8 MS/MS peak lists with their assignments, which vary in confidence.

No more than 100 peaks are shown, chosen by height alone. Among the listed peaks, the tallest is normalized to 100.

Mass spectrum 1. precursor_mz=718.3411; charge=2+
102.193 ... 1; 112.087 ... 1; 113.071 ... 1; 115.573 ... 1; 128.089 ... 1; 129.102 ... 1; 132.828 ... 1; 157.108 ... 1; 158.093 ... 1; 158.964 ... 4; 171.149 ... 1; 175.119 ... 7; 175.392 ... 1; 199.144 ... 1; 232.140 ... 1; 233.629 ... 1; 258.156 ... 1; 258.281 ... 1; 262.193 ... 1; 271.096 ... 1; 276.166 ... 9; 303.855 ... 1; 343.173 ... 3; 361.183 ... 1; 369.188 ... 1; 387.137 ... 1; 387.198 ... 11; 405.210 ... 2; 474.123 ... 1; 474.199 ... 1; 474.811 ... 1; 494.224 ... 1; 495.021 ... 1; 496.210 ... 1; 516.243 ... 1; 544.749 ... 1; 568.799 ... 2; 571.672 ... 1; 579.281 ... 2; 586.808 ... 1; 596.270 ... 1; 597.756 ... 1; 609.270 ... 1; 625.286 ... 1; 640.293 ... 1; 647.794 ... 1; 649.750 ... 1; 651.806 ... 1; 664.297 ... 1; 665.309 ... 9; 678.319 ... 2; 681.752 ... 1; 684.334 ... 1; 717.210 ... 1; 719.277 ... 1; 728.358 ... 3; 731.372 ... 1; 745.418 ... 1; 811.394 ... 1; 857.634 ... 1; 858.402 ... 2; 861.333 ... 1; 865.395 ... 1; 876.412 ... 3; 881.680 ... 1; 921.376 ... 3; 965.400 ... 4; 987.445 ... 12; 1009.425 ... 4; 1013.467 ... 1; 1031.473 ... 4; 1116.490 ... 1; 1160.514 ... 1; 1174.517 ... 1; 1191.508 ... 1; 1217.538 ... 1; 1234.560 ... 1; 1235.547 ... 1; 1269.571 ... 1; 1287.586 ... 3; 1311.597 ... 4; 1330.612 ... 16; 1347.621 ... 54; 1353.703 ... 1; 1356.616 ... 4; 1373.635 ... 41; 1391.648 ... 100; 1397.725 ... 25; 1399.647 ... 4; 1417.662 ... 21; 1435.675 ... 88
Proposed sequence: VVVEAATPPEETR + a calcium ion in place of two protons (+37.947 Da) (site open) [30%] / another sequence or form [70%]
Measured neutral mass: 1434.668 Da
Fragment assignments: R-NH3 immonium (112.087) | y1-H2O (157.108) | y1-NH3 (158.093) | a2 (171.149) | y1 (175.119) | b2 (199.144) | y2-H2O (258.156) | y2 (276.166) | y3-H2O (387.198) | y3 (405.210) | y9-H2O++ (496.210) | y9 (1009.425) | b10-H2O (1013.467) | b10 (1031.473) | b11 (1160.514) | parent (1435.675)

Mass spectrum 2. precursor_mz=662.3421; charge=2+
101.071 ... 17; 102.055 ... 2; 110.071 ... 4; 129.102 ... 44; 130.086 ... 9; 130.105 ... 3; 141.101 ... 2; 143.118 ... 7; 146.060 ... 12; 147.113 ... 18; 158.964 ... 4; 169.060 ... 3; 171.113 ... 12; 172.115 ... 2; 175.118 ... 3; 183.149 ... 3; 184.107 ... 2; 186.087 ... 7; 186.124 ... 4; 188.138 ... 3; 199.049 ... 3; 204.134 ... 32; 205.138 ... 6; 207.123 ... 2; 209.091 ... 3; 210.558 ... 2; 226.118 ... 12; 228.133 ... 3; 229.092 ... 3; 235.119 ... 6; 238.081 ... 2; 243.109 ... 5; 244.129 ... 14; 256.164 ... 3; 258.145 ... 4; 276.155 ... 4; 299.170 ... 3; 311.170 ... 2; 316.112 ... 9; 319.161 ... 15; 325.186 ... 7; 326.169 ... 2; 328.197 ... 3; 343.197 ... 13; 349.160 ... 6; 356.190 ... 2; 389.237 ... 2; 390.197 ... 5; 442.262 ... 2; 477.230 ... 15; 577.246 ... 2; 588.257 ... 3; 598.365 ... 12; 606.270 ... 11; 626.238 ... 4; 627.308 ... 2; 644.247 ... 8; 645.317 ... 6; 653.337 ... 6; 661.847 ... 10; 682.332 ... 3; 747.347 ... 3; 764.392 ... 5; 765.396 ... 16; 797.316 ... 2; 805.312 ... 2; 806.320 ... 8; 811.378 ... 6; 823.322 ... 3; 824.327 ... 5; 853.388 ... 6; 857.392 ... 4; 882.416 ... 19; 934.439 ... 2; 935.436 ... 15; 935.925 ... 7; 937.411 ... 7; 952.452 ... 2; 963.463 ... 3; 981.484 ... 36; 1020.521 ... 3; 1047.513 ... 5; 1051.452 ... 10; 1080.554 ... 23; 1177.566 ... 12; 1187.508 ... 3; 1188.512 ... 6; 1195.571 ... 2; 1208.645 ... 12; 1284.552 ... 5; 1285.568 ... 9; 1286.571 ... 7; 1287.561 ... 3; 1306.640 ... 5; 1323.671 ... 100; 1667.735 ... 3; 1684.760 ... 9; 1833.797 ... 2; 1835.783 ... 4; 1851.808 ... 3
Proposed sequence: DKVVAEAAELEK and a sodium ion in place of a proton (+21.982 Da), position not fixed by the fragments [90%]
Organism: Candidatus Nitrosocaldus
Measured neutral mass: 1322.670 Da
Fragment assignments: E immonium (102.055) | y1-H2O (129.102) | y1-NH3 (130.086) | y1-H2O isotope (130.105) | y1 (147.113) | b2-H2O (226.118) | b2 (244.129) | y2-H2O (258.145) | y2 (276.155) | b3-H2O (325.186) | b3-NH3 (326.169) | b3 (343.197) | y3 (389.237) | b4 (442.262) | parent-H2O++ (653.337) | y6 (682.332) | y7 (811.378) | y8 (882.416) | b9 (935.436) | y9 (981.484) | y10 (1080.554) | b11 (1177.566) | y11 (1208.645) | parent (1323.671)

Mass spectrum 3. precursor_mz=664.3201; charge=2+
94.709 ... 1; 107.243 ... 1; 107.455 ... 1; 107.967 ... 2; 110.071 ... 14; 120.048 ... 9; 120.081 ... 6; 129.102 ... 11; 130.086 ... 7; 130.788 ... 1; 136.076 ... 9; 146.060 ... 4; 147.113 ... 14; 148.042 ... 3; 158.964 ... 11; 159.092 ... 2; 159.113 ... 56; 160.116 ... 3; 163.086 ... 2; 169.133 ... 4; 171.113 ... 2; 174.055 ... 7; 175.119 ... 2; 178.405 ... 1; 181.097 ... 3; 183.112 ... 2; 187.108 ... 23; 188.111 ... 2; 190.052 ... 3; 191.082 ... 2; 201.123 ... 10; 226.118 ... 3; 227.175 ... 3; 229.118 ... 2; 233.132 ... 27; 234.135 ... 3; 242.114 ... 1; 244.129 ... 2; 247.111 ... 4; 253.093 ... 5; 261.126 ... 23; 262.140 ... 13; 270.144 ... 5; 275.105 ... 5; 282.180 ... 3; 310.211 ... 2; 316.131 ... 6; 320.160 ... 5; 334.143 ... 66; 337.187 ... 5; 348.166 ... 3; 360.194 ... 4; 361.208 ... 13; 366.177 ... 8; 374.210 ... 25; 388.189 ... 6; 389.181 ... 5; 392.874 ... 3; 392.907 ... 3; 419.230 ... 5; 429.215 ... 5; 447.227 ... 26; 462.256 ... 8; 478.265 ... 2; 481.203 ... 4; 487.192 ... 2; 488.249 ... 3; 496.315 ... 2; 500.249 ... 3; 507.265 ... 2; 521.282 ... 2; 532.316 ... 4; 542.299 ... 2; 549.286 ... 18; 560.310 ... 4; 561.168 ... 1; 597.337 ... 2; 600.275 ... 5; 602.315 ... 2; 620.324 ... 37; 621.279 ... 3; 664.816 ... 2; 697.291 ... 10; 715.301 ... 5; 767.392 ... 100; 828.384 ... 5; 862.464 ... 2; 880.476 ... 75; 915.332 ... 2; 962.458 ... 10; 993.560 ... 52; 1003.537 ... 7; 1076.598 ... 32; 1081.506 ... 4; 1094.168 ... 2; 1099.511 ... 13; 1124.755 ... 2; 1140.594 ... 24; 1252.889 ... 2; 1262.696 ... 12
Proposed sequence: DIHDSFIYW[Trp->Kynurenin]K [40%] / another sequence or form [60%]
Measured neutral mass: 1326.626 Da
Fragment assignments: H immonium (110.071) | F immonium (120.081) | y1-H2O (129.102) | y1-NH3 (130.086) | Y immonium (136.076) | y1 (147.113) | W immonium (159.092) | a2 (201.123) | b2 (229.118) | y2-NH3 (320.160) | y2 (337.187) | b3-H2O (348.166) | b3 (366.177) | b4 (481.203) | y3 (500.249) | b6-H2O (697.291) | b6 (715.301) | b7 (828.384) | y7 (962.458) | y8-H2O (1081.506) | y8 (1099.511)

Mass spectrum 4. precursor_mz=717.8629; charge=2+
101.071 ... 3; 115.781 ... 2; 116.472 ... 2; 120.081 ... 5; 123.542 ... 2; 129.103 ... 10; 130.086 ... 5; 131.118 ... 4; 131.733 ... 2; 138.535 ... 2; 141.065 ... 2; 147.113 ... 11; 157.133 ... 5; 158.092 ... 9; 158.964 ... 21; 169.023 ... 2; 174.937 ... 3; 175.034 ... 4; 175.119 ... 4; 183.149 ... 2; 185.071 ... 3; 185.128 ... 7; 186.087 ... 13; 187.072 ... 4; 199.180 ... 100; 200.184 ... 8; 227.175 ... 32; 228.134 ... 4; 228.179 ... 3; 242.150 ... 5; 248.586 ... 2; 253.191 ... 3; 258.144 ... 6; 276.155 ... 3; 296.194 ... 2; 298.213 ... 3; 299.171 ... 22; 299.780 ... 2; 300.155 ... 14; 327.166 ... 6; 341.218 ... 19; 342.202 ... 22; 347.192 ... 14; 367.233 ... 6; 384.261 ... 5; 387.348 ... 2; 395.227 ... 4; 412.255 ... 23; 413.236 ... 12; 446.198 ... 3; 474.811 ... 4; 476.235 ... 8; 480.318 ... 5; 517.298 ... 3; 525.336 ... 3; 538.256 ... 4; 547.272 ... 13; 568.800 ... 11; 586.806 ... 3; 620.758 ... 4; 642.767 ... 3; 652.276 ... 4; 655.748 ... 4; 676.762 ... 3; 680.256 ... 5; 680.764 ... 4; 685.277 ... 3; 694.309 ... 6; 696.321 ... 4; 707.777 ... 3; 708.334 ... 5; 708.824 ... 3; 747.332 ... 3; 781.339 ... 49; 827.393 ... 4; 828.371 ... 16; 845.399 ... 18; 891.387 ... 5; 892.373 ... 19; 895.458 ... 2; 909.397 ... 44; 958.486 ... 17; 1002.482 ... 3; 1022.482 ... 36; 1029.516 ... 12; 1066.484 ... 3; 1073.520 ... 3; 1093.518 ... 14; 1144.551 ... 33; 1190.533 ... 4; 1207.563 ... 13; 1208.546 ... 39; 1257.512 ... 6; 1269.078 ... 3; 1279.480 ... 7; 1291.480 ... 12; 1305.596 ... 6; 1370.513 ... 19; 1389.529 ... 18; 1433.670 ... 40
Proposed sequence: LIN[Deamidated]ALQSM[Oxidation]AEAEK [80%] / LINALQSM[Oxidation]AEAEK selected as M+1 [20%]
Organism: Candidatus Nitrosocaldus
Measured neutral mass: 1433.711 Da
Fragment assignments under the best match: Q immonium (101.071) | y1-H2O (129.103) | y1-NH3 (130.086) | y1 (147.113) | int(AL-CO) (157.133) | int(AL) (185.128) | int(N[Deamidated]A) (187.072) | a2 (199.180) | a2 isotope (200.184) | b2 (227.175) | b2 isotope (228.179) | int(LQ) (242.150) | y2-H2O (258.144) | y2 (276.155) | int(IN[Deamidated]A) (300.155) | b3 (342.202) | y3 (347.192) | b4-H2O (395.227) | b4 (413.236) | y8-H2O++ (446.198) | y4 (476.235) | y10-H2O++ (538.256) | y5 (547.272) | y6 (694.309) | y7 (781.339) | y8-CH4SO (845.399) | y8-H2O (891.387) | y8-NH3 (892.373) | y8 (909.397) | y9-CH4SO (958.486) | y9 (1022.482) | y10-CH4SO (1029.516) | y10 (1093.518) | y11-CH4SO (1144.551) | y11-H2O (1190.533) | y11 (1208.546)

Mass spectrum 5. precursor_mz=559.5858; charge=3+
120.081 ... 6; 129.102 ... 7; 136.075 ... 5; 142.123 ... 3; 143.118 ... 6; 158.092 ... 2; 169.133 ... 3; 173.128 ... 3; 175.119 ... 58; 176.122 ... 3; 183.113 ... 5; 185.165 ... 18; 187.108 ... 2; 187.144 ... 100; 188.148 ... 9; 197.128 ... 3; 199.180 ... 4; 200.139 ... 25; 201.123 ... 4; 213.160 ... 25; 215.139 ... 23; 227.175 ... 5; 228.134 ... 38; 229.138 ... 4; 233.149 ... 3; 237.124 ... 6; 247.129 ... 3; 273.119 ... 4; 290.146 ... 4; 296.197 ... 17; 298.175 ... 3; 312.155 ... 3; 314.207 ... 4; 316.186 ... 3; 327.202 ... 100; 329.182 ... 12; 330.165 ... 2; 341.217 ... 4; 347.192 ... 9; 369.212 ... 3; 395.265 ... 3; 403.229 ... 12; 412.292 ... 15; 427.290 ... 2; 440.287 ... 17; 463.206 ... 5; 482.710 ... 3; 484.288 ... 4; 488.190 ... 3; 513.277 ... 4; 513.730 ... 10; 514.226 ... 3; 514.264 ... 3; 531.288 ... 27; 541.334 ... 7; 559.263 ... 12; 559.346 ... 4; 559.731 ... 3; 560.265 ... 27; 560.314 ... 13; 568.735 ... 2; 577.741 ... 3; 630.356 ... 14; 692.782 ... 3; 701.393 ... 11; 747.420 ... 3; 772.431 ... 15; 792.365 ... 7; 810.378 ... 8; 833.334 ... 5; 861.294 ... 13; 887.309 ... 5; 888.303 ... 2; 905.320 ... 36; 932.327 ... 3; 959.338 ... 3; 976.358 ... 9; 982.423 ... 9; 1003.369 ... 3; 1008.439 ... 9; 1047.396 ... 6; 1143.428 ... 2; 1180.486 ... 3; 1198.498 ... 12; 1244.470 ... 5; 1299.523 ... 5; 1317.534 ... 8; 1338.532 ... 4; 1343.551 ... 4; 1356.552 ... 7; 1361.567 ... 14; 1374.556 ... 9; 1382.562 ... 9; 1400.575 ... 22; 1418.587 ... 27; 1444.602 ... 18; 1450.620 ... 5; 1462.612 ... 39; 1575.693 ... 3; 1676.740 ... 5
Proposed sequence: TLTYGDTDAAVQLDR, carrying a calcium ion in place of two protons (+37.947 Da) at an undetermined site [90%]
Organism: Candidatus Nitrosocaldus
Measured neutral mass: 1675.736 Da
Fragment assignments: Y immonium (136.075) | y1-NH3 (158.092) | y1 (175.119) | y1 isotope (176.122) | a2 (187.144) | a2 isotope (188.148) | b2-H2O (197.128) | int(VQ-CO) (200.139) | b2 (215.139) | int(VQ) (228.134) | int(VQ) isotope (229.138) | y2-NH3 (273.119) | y2 (290.146) | b3-H2O (298.175) | b3 (316.186) | int(VQL) (341.217) | y3 (403.229) | y8++ (463.206) | y4-H2O (513.277) | y9++ (513.730) | y4-NH3 (514.264) | y4 (531.288) | y5 (630.356) | y6 (701.393) | y7 (772.431) | b8-H2O (887.309) | b8 (905.320) | b9 (976.358) | y9-H2O (1008.439) | b10 (1047.396) | y11-H2O (1180.486) | y11 (1198.498) | y12-H2O (1343.551) | y12 (1361.567) | y13-H2O (1444.602) | y13 (1462.612) | y14 (1575.693) | parent (1676.740)

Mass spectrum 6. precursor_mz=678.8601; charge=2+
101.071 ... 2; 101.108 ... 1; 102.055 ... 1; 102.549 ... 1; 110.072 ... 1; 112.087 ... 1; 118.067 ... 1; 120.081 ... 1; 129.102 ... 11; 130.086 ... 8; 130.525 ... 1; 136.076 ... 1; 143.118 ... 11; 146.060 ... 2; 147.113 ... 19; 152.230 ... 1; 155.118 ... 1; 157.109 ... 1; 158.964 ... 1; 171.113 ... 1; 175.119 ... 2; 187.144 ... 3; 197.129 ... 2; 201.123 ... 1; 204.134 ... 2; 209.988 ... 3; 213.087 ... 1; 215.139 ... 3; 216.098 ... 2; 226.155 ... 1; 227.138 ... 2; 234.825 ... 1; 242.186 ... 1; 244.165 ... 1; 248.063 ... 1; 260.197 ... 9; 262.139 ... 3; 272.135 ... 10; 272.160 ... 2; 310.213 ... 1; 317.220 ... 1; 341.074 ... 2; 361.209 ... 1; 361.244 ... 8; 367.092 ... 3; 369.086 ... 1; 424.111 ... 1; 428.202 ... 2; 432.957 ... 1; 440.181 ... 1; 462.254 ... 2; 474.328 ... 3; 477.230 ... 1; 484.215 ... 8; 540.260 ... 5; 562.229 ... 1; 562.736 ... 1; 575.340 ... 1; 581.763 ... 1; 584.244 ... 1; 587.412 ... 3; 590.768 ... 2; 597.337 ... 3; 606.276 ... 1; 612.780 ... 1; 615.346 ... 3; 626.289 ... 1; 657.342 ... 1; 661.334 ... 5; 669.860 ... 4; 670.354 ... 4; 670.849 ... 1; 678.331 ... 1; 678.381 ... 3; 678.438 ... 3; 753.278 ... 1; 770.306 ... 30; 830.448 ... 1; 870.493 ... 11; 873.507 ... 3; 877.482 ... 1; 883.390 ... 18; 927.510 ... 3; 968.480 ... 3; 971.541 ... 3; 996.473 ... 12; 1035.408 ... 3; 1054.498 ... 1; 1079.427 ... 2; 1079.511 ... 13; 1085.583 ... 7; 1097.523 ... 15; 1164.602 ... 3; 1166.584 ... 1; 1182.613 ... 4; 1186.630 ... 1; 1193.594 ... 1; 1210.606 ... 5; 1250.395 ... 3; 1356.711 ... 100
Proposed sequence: RDPDGNDILTIK [99%]
Mods: none
Share of listed intensity explained: 70%
Cleavages seen: 7 of 11
Organism: Candidatus Nitrosocaldus
Measured neutral mass: 1355.706 Da
Residues the ladder does not order: R1-D2, P3-D4, G5-D7
Fragment assignments: K immonium (101.108) | R-NH3 immonium (112.087) | y1-H2O (129.102) | y1-NH3 (130.086) | y1 (147.113) | int(LT-CO) (187.144) | int(LT-H2O) (197.129) | int(DP) (213.087) | int(LT) (215.139) | y2-H2O (242.186) | y2 (260.197) | b2 (272.135) | y3 (361.244) | y4 (474.328) | b4 (484.215) | b10-H2O++ (540.260) | y5 (587.412) | parent-H2O++ (669.860) | b7-NH3 (753.278) | b7 (770.306) | y8 (873.507) | b8 (883.390) | a9 (968.480) | b9 (996.473) | b10-H2O (1079.511) | y10 (1085.583) | b10 (1097.523) | a11 (1182.613) | b11 (1210.606) | parent (1356.711)

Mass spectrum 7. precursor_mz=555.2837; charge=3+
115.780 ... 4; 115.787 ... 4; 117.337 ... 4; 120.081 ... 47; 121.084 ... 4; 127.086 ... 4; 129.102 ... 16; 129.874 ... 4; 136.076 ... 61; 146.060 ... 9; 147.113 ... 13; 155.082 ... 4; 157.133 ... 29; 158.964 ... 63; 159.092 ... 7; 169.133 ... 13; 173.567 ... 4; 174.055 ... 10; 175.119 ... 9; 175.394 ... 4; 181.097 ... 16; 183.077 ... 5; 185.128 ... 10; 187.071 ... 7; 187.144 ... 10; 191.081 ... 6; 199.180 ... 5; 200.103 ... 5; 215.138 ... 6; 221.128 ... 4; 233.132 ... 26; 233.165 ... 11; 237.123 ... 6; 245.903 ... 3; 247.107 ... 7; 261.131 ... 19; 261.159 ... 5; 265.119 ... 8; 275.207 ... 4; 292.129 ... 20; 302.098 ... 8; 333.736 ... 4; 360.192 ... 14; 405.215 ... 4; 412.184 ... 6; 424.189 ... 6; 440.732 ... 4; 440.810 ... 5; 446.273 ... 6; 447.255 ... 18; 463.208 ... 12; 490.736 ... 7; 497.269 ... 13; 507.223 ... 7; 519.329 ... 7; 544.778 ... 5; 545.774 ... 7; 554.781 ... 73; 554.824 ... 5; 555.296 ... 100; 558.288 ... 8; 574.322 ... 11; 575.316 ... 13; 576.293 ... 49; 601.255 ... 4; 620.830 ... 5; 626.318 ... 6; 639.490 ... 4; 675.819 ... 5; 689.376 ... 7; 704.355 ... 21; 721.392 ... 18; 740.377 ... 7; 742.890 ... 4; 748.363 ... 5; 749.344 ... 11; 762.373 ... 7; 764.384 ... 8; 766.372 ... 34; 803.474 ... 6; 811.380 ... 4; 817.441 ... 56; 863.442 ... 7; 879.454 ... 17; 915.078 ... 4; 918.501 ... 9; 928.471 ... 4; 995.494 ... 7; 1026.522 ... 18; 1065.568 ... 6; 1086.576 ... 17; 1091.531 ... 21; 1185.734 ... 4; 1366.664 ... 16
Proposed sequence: M[Oxidation]LYTIFIW[Trp->Kynurenin]EGKDK [90%]
Mods: oxidation on M1 and oxidation to kynurenine on W8
Share of listed intensity explained: 32%
Cleavages seen: 7 of 12
Organism: Candidatus Nitrosocaldus
Measured neutral mass: 1662.829 Da
Residues the ladder does not order: M1-Y3, T4-I5, G10-D12
Fragment assignments: F immonium (120.081) | F immonium isotope (121.084) | y1-H2O (129.102) | Y immonium (136.076) | y1 (147.113) | W immonium (159.092) | a2 (233.132) | b3-CH4SO (360.192) | b3 (424.189) | y4 (447.255) | b4-H2O (507.223) | y5-H2O (558.288) | b5-CH4SO (574.322) | y5 (576.293) | y10++ (620.830) | b6-CH4SO (721.392) | y6-H2O (748.363) | y6-NH3 (749.344) | y6 (766.372) | y7 (879.454) | y8 (1026.522)

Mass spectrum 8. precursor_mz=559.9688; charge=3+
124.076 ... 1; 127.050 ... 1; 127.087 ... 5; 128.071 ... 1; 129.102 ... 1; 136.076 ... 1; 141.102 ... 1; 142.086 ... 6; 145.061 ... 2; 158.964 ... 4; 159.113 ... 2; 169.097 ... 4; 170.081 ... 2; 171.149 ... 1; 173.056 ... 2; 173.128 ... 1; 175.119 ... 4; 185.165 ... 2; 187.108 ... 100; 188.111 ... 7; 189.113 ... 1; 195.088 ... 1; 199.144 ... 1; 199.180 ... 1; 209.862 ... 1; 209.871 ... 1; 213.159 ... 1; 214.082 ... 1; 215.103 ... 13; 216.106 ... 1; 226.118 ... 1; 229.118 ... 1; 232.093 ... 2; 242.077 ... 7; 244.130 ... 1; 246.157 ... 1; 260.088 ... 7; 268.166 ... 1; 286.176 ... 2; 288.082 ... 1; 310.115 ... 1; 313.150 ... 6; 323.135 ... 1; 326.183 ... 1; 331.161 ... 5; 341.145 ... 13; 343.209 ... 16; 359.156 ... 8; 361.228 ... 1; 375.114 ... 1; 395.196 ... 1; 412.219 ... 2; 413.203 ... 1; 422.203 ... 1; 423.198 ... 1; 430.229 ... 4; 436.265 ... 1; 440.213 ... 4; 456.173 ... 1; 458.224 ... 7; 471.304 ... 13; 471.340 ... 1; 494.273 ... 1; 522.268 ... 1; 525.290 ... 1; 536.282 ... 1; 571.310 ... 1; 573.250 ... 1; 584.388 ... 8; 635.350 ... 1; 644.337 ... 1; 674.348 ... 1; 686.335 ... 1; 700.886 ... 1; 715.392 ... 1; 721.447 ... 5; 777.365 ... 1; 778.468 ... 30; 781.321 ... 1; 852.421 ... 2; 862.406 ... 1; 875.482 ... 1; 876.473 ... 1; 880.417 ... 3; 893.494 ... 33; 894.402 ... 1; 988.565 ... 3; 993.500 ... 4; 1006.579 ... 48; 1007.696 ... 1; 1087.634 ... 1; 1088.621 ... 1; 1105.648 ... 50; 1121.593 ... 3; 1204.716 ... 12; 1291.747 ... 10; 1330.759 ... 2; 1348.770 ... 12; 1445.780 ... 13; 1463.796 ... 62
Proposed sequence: DVN[Deamidated]GSVVIDGHIKPAR [98%]
Mods: deamidation on N3
Share of listed intensity explained: 83%
Cleavages seen: 14 of 15
Organism: Candidatus Nitrosocaldus
Measured neutral mass: 1676.885 Da
Residues the ladder does not order: D1-V2
Fragment assignments: int(GS-H2O) (127.050) | int(PA-CO) (141.102) | int(GS) (145.061) | int(PA) (169.097) | int(VV-CO) (171.149) | int(N[Deamidated]G) (173.056) | y1 (175.119) | int(VI-CO) (185.165) | a2 (187.108) | a2 isotope (188.111) | a2 2nd isotope (189.113) | int(GH) (195.088) | int(VV) (199.144) | int(VI) (213.159) | b2 (215.103) | b2 isotope (216.106) | int(GSV-H2O) (226.118) | int(ID) (229.118) | int(N[Deamidated]GS-H2O) (242.077) | int(GSV) (244.130) | y2 (246.157) | int(N[Deamidated]GS) (260.088) | int(SVV-H2O) (268.166) | int(SVV) (286.176) | int(DGH) (310.115) | y3-NH3 (326.183) | y3 (343.209) | int(VN[Deamidated]GS) (359.156) | y6++ (361.228) | int(IDGH) (423.198) | int(GHIK) (436.265) | b5-H2O (456.173) | y4 (471.304) | b6 (573.250) | y5 (584.388) | y6 (721.447) | y7 (778.468) | y8-H2O (875.482) | y8-NH3 (876.473) | y8 (893.494) | y9-H2O (988.565) | y9 (1006.579) | y10-H2O (1087.634) | y10-NH3 (1088.621) | y10 (1105.648) | y11 (1204.716) | y12 (1291.747) | y13-H2O (1330.759) | y13 (1348.770) | y14-H2O (1445.780) | y14 (1463.796)

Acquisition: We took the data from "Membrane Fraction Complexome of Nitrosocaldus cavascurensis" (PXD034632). Biological source: Candidatus Nitrosocaldus cavascurensis. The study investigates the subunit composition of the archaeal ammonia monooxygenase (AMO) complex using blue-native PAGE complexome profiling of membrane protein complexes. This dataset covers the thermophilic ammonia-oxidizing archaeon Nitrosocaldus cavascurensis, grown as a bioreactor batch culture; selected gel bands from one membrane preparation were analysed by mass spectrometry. Proteins were digested with trypsin. The instrument used was Q Exactive HF. Peaks come from MaxQuant's processed lists, in which most multiply charged fragments are given as 1+.